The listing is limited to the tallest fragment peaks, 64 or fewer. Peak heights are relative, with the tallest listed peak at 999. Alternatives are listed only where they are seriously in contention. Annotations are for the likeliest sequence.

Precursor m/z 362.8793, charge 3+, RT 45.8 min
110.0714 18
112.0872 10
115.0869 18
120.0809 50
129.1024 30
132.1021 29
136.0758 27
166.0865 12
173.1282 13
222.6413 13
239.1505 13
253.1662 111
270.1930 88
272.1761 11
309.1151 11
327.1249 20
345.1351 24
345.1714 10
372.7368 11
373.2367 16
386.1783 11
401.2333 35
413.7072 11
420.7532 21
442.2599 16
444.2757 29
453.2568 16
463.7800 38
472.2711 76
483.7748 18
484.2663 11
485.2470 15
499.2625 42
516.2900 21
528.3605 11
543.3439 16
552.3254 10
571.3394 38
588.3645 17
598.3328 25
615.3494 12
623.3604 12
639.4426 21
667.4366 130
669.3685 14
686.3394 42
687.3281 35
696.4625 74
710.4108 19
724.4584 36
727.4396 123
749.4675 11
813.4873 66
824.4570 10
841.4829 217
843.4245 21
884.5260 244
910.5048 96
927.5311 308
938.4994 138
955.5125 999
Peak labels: 112.0872 = R-NH3 immonium | 132.1021 = y1 | 253.1662 = b2-NH3 | 270.1930 = b2 | 373.2367 = a3 | 401.2333 = b3 | 444.2757 = a4 | 472.2711 = b4 | 484.2663 = int(VRNN) | 499.2625 = y4-NH3 | 516.2900 = y4 | 543.3439 = a5 | 571.3394 = b5 | 598.3328 = y5-NH3 | 669.3685 = y6-NH3 | 710.4108 = b6-NH3 | 727.4396 = b6 | 813.4873 = a7 | 824.4570 = b7-NH3 | 841.4829 = b7 | 938.4994 = b8-NH3
Proposed sequence: LRMAVRNNL
Match probability: 0.99
Not ruled out: none close
Modifications: none; Molecular formula: C45H83N17O12S; Matched intensity: 31%; Backbone bonds with an ion: 7 of 8; Taxon: Homo sapiens; Measured neutral mass: 1085.616 Da

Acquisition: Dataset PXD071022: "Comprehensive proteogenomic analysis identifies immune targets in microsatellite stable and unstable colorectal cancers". The biological material was derived from Homo sapiens. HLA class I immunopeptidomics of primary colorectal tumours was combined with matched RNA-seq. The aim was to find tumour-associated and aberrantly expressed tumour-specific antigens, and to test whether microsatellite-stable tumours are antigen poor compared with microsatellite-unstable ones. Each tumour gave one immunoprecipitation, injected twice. Sample conditions: material: primary tumor tissue (colon); clinical group: colorectal adenocarcinoma; extract: HLA class I peptides (W6/32 immunoprecipitation). Proteolytic digestion was not part of the sample preparation. What were the spectra measured on? Orbitrap Ascend.